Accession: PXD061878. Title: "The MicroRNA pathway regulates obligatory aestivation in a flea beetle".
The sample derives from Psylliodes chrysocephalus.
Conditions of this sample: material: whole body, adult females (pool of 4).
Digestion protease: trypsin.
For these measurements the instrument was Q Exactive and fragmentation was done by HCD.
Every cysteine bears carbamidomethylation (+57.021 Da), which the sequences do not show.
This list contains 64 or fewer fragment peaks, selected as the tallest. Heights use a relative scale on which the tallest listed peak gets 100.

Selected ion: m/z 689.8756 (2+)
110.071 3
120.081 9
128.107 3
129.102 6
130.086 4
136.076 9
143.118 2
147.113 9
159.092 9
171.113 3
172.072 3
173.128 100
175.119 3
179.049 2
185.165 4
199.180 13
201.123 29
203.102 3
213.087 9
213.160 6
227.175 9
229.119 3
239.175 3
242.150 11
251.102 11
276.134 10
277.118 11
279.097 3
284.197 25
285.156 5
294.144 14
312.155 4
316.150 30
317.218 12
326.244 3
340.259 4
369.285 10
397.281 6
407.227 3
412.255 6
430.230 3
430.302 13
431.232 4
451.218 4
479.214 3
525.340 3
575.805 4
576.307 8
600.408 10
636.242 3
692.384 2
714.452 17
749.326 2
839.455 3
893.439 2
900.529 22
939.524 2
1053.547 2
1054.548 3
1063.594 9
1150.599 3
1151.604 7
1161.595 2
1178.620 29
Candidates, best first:
  SIDYWNGILGLK 99%
Modified residues: none
Theoretical neutral mass: 1377.7293 Da
Error: +5.4 ppm
Intensity explained: 70%
Bond coverage: 8 of 11
Protein: VOC domain-containing protein (PSYICH_LOCUS11463, A0A9P0D3L7)
Taxon: Psylliodes chrysocephalus
Residues the ladder does not order: S1-I2, G7-I8, G10-L11
Peak identities: y1-H2O = 129.102, y1-NH3 = 130.086, imm(Y) = 136.076, int GI-CO = 143.118, y1 = 147.113, imm(W) = 159.092, int GI = 171.113, int NG = 172.072, a2 = 173.128, int IL-CO = 199.180, b2 = 201.123, int IL = 227.175, int ID = 229.119, int DY-CO = 251.102, int DY = 279.097, int GIL = 284.197, int NGI = 285.156, b3 = 316.150, y3 = 317.218, int ILGL = 397.281, y4 = 430.302, a4 = 451.218, b4 = 479.214, y6 = 600.408, y7 = 714.452, y8 = 900.529, y9 = 1063.594, y10-NH3 = 1161.595, y10 = 1178.620